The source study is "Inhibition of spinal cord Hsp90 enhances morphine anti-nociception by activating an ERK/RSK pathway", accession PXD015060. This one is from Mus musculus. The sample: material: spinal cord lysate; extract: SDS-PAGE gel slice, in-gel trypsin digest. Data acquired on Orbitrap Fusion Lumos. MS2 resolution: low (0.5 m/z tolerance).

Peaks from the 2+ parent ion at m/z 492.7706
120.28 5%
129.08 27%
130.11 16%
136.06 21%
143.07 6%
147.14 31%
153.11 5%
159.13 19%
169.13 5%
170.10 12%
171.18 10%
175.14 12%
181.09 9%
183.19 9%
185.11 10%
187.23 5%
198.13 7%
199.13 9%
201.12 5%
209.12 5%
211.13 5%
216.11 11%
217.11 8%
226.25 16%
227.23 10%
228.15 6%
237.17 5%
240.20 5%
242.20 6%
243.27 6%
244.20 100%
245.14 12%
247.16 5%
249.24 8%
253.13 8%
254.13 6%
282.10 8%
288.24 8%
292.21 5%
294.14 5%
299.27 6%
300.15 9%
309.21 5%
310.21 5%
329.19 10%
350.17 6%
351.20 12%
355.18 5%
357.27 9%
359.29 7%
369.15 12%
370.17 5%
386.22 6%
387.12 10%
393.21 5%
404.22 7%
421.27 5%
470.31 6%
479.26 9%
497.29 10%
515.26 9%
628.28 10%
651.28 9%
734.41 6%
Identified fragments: y1 at 147.14; y2 at 244.20; y3 at 357.27; y4 at 470.31; b2 at 199.13; b3 at 300.15; b4 at 387.12; b5 at 515.26; b6 at 628.28; y1-H2O at 129.08; y2-H2O at 226.25; b2-H2O at 181.09; b3-H2O at 282.10; b4-H2O at 369.15; b5-H2O at 497.29
Proposed sequence: [Gln->pyro-Glu]-QSTSQLIPK
How sure: almost certain
Modifications: cyclisation to pyroglutamate on the N-terminus
Precursor mass error: -2.1 ppm
Explained intensity: 42%
Backbone bonds with an ion: 7 of 8
Stretches of unproven order: Q1-S2